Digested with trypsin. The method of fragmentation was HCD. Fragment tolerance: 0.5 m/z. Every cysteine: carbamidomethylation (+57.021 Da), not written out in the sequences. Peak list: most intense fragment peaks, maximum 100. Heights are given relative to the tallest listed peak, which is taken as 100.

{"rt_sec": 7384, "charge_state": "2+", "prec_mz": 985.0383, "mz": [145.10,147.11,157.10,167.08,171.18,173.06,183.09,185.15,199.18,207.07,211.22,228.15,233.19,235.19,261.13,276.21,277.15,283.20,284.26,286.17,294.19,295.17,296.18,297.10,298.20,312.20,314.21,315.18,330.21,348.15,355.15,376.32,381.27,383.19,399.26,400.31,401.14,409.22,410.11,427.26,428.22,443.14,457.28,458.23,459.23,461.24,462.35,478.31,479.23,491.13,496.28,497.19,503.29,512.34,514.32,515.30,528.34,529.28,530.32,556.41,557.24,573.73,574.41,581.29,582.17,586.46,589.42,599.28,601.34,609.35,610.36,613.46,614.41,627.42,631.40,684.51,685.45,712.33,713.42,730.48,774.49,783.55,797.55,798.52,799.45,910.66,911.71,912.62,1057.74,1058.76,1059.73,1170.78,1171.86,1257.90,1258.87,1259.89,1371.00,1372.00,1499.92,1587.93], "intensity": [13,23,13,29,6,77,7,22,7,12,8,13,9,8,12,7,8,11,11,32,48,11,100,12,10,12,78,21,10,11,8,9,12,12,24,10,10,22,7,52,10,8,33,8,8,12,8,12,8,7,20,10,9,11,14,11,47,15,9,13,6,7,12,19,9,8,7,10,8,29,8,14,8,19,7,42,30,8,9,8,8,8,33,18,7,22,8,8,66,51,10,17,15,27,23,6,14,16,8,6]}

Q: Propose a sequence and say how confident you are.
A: (+43.01)-ELPSEISIFLLGVAYFK, probability 90%

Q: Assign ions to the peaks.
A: 145.10 a1, 147.11 y1, 173.06 b1, 276.21 y2-H2O, 286.17 b2, 294.19 y2, 383.19 b3, 457.28 y3, 458.23 y3 isotope, 528.34 y4, 529.28 y4 isotope, 581.29 b5-H2O, 582.17 b5-H2O isotope, 599.28 b5, 609.35 y5-H2O, 627.42 y5, 684.51 y6, 712.33 b6, 797.55 y7, 798.52 y7 isotope, 799.45 b7, 910.66 y8, 911.71 y8 isotope, 1057.74 y9, 1058.76 y9 isotope, 1170.78 y10, 1171.86 y10 isotope, 1257.90 y11, 1258.87 y11 isotope, 1371.00 y12, 1499.92 y13

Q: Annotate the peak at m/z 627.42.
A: The peak at m/z 627.42 is the ion y5, which here means the last 5 residues (VAYFK), charge 1+.